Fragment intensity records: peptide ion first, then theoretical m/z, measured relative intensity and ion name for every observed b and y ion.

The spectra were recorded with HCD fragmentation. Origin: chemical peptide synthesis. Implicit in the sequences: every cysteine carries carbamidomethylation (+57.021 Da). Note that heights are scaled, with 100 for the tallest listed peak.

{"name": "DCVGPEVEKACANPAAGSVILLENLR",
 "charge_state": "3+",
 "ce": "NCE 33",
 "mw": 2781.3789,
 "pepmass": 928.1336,
 "msms": [[175.119, 97, "y_1"], [288.203, 8, "y_2"], [402.246, 13, "y_3"], [485.308, 11, "y_8^2"], [531.289, 19, "y_4"], [644.373, 15, "y_5"], [676.898, 16, "y_13^2"], [757.457, 19, "y_6"], [870.541, 17, "y_7"], [1056.641, 9, "y_9"], [1113.663, 55, "y_10"], [1127.597, 10, "y_21^2"], [1184.700, 33, "y_11"], [1255.737, 11, "y_12"], [1352.790, 100, "y_13"], [1466.833, 12, "y_14"], [1768.937, 13, "y_17"]]}

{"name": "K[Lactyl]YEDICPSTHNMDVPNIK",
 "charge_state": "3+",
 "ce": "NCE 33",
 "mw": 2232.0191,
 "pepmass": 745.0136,
 "msms": [[147.113, 28, "y_1"], [260.197, 18, "y_2"], [364.187, 35, "b_2"], [374.240, 7, "y_3"], [471.293, 100, "y_4"], [493.229, 32, "b_3"], [534.269, 8, "y_9^2"], [570.361, 40, "y_5"], [608.256, 18, "b_4"], [628.309, 6, "y_11^2"], [676.835, 40, "y_12^2"], [685.388, 9, "y_6"], [721.340, 5, "b_5"], [816.428, 9, "y_7"], [930.471, 22, "y_8"], [1067.530, 15, "y_9"], [1168.578, 6, "y_10"], [1255.610, 5, "y_11"], [1352.663, 44, "y_12"]]}

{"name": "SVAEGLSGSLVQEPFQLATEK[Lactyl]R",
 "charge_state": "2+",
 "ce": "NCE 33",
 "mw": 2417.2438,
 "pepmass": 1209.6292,
 "msms": [[175.119, 22, "y_1"], [187.108, 8, "b_2"], [258.145, 12, "b_3"], [375.235, 23, "y_2"], [504.278, 9, "y_3"], [557.293, 6, "b_6"], [605.325, 14, "y_4"], [676.362, 22, "y_5"], [788.378, 6, "b_9"], [789.446, 11, "y_6"], [1064.573, 7, "y_8"], [1161.626, 100, "y_9"], [1290.669, 40, "y_10"], [1418.727, 56, "y_11"], [1517.796, 45, "y_12"], [1630.880, 13, "y_13"], [1717.912, 10, "y_14"], [1774.933, 16, "y_15"], [1861.965, 22, "y_16"]]}

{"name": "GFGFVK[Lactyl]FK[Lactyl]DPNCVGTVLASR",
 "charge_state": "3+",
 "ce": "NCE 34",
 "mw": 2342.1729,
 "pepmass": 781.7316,
 "msms": [[175.119, 45, "y_1"], [205.097, 9, "b_2"], [262.119, 11, "b_3"], [262.151, 6, "y_2"], [333.188, 12, "y_3"], [409.187, 8, "b_4"], [446.272, 18, "y_4"], [508.255, 8, "b_5"], [528.282, 2, "b_8^2"], [538.779, 2, "y_10^2"], [545.341, 13, "y_5"], [646.388, 13, "y_6"], [703.410, 100, "y_7"], [708.372, 11, "b_6"], [802.478, 31, "y_8"], [855.440, 5, "b_7"], [1055.556, 4, "b_8"], [1170.583, 8, "b_9"], [1381.679, 2, "b_11"]]}

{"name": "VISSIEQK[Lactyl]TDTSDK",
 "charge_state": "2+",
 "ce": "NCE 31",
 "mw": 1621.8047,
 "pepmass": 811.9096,
 "msms": [[147.113, 83, "y_1"], [213.160, 96, "b_2"], [300.192, 59, "b_3"], [349.172, 38, "y_3"], [387.224, 21, "b_4"], [450.219, 59, "y_4"], [500.308, 19, "b_5"], [565.246, 29, "y_5"], [629.350, 15, "b_6"], [666.294, 99, "y_6"], [681.343, 10, "b_12^2"], [738.857, 12, "b_13^2"], [866.410, 48, "y_7"], [994.469, 31, "y_8"], [1123.511, 62, "y_9"], [1173.600, 3, "b_10"], [1236.595, 58, "y_10"], [1323.627, 18, "y_11"], [1410.659, 100, "y_12"]]}

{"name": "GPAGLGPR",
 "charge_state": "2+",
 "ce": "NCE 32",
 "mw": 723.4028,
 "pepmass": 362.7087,
 "msms": [[155.081, 66, "b_2"], [175.119, 18, "y_1"], [221.642, 1, "y_4^2"], [226.119, 19, "b_3"], [272.172, 5, "y_2"], [283.140, 7, "b_4"], [285.672, 1, "y_6^2"], [329.193, 42, "y_3"], [334.198, 35, "y_7^2"], [396.224, 6, "b_5"], [442.277, 17, "y_4"], [453.246, 1, "b_6"], [499.299, 79, "y_5"], [550.298, 1, "b_7"], [570.336, 100, "y_6"], [667.389, 1, "y_7"]]}

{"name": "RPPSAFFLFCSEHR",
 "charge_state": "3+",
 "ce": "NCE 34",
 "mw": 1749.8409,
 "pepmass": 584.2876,
 "msms": [[175.119, 58, "y_1"], [312.178, 36, "y_2"], [328.679, 7, "b_6^2"], [344.645, 12, "y_5^2"], [402.214, 11, "b_7^2"], [418.179, 15, "y_6^2"], [441.220, 11, "y_3"], [458.756, 4, "b_8^2"], [509.283, 36, "b_5"], [528.253, 46, "y_4"], [656.352, 94, "b_6"], [688.283, 81, "y_5"], [803.420, 100, "b_7"], [835.352, 92, "y_6"], [916.504, 41, "b_8"], [948.436, 28, "y_7"], [1063.572, 10, "b_9"], [1095.504, 6, "y_8"]]}

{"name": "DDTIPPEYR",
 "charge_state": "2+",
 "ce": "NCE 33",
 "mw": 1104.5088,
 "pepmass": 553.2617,
 "msms": [[175.119, 18, "y_1"], [231.061, 14, "b_2"], [282.642, 3, "y_4^2"], [331.169, 12, "y_5^2"], [332.109, 24, "b_3"], [338.182, 12, "y_2"], [438.235, 1, "y_7^2"], [467.225, 1, "y_3"], [564.278, 11, "y_4"], [661.330, 100, "y_5"], [774.414, 4, "y_6"], [875.462, 3, "y_7"]]}

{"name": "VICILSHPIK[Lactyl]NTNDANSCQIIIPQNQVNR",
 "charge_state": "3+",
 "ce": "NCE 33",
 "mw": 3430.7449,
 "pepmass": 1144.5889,
 "msms": [[175.119, 5, "y_1"], [630.332, 4, "y_5"], [855.443, 100, "y_7"], [968.527, 29, "y_8"], [1081.611, 22, "y_9"], [1194.695, 6, "y_10"]]}

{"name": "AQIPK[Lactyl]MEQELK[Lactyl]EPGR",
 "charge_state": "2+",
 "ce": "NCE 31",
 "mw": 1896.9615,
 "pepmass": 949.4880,
 "msms": [[175.119, 21, "y_1"], [200.103, 100, "b_2"], [232.140, 12, "y_2"], [313.187, 14, "b_3"], [329.193, 51, "y_3"], [458.236, 24, "y_4"], [564.274, 3, "b_9^2"], [610.356, 1, "b_5"], [658.352, 22, "y_5"], [720.874, 1, "b_11^2"], [744.872, 2, "y_11^2"], [771.436, 6, "y_6"], [793.398, 83, "y_12^2"], [849.940, 5, "y_13^2"], [862.432, 5, "b_14^2"], [900.479, 6, "y_7"], [1028.537, 9, "y_8"], [1127.540, 1, "b_9"], [1157.580, 8, "y_9"], [1288.620, 17, "y_10"], [1440.740, 2, "b_11"], [1488.736, 4, "y_11"], [1585.789, 37, "y_12"], [1698.873, 1, "y_13"]]}

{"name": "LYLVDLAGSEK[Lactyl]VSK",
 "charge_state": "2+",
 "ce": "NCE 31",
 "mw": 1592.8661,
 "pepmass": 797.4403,
 "msms": [[147.113, 9, "y_1"], [234.145, 8, "y_2"], [277.155, 100, "b_2"], [333.213, 9, "y_3"], [390.239, 39, "b_3"], [489.307, 4, "b_4"], [533.329, 10, "y_4"], [553.290, 1, "y_10^2"], [604.334, 7, "b_5"], [662.372, 4, "y_5"], [717.418, 2, "b_6"], [749.404, 7, "y_6"], [806.425, 44, "y_7"], [845.477, 2, "b_8"], [877.463, 38, "y_8"], [990.547, 15, "y_9"], [1061.551, 1, "b_10"], [1105.573, 40, "y_10"], [1204.642, 21, "y_11"], [1317.726, 11, "y_12"], [1480.789, 1, "y_13"]]}